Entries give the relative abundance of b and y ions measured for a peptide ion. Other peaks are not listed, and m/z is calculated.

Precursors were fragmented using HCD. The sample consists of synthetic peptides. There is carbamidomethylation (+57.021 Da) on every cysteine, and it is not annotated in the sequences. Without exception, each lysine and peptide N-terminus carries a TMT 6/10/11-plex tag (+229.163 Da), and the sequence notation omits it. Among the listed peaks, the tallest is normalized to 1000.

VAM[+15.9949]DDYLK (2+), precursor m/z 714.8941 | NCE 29
329.239 [550] b1;
376.276 [340] y1;
400.276 [270] b2;
489.360 [110] y2;
547.311 [100] b3;
652.423 [1000] y3;
662.338 [370] b4;
767.450 [520] y4;
777.365 [490] b5;
882.477 [130] y5;
940.428 [60] b6;
1029.512 [100] y6;
1053.512 [150] b7;
1100.550 [330] y7

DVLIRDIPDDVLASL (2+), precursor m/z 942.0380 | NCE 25
219.134 [60] y2;
290.171 [30] y3;
345.197 [80] b1;
403.255 [20] y4;
444.266 [30] b2;
502.324 [10] y5;
527.827 [30] b7++;
557.350 [30] b3;
576.353 [10] b8++;
633.866 [370] b9++;
670.434 [80] b4;
691.380 [590] b10++;
740.914 [240] b11++;
797.456 [630] b12++;
826.535 [10] b5;
829.430 [100] y8;
832.975 [1000] b13++;
876.491 [600] b14++;
941.562 [890] b6;
1054.646 [100] b7;
1213.642 [10] y11;
1326.726 [10] y12;
1381.752 [20] b10;
1439.810 [10] y13;
1480.821 [30] b11;
1593.905 [10] b12

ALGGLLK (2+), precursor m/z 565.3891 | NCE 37
301.207 [1000] b1;
376.276 [770] y1;
414.291 [580] b2;
415.289 [50] y6++;
471.313 [230] b3;
489.360 [430] y2;
528.334 [330] b4;
602.444 [130] y3;
641.418 [550] b5;
659.465 [260] y4;
716.487 [780] y5;
754.502 [430] b6;
829.571 [700] y6

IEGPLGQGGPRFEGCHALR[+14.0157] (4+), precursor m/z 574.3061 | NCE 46
189.135 [230] y1;
255.661 [40] y4++;
302.219 [60] y2;
343.254 [180] b1;
373.256 [140] y3;
472.297 [310] b2;
510.315 [60] y4;
529.318 [1000] b3;
626.371 [20] b4;
628.819 [10] y10++;
657.330 [10] y11++;
670.345 [10] y5;
685.841 [50] y12++;
727.367 [50] y6;
739.455 [30] b5;
778.381 [50] y14++;
796.477 [20] b6;
834.923 [20] y15++;
856.409 [30] y7;
1003.478 [30] y8

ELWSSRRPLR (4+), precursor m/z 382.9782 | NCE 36
175.119 [340] y1;
193.132 [20] y3++;
262.168 [30] y6+++;
271.182 [50] y4++;
288.203 [40] y2;
291.179 [20] y7+++;
349.233 [10] y5++;
353.205 [40] y8+++;
359.213 [1000] b1;
382.219 [30] b7+++;
385.256 [280] y3;
390.900 [130] y9+++;
392.749 [10] y6++;
436.265 [70] y7++;
452.265 [30] b9+++;
472.297 [530] b2;
494.774 [20] b6++;
529.304 [100] y8++;
572.825 [10] b7++;
585.846 [40] y9++;
658.376 [30] b3;
677.893 [10] b9++;
745.408 [20] b4

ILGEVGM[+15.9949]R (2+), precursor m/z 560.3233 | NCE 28
175.119 [510] y1;
343.254 [890] b1;
379.176 [50] y3;
456.338 [340] b2;
478.244 [580] y4;
513.360 [110] b3;
642.402 [1000] b4;
664.308 [180] y6;
741.471 [330] b5;
777.392 [350] y7;
798.492 [260] b6;
945.528 [130] b7

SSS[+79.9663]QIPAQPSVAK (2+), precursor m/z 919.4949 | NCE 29
317.202 [70] b1;
376.276 [550] y1;
404.234 [90] b2;
447.313 [230] y2;
546.381 [60] y3;
633.413 [80] y4;
730.466 [720] y5;
812.375 [500] b5;
858.525 [70] y6;
929.562 [40] y7;
1026.615 [1000] y8;
1108.524 [110] b8;
1139.699 [60] y9;
1267.757 [50] y10

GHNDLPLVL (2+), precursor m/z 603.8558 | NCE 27
231.170 [90] y2;
327.164 [90] b4++;
383.706 [410] b5++;
424.251 [10] b2;
432.232 [690] b6++;
441.307 [190] y4;
488.774 [1000] b7++;
538.309 [260] b8++;
653.320 [100] b4;
766.405 [410] b5;
976.541 [60] b7

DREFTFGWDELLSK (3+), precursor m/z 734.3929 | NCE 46
251.153 [70] b2++;
315.674 [80] b3++;
345.197 [140] b1;
376.276 [490] y1;
439.732 [80] b5++;
463.308 [1000] y2;
501.298 [60] b2;
513.266 [40] b6++;
541.777 [120] b7++;
576.392 [550] y3;
634.817 [70] b8++;
689.476 [190] y4;
692.330 [740] b9++;
756.852 [120] b10++;
777.409 [30] b4;
818.518 [60] y5;
878.457 [40] b5;
933.545 [60] y6;
1025.525 [40] b6;
1082.547 [120] b7;
1383.653 [110] b9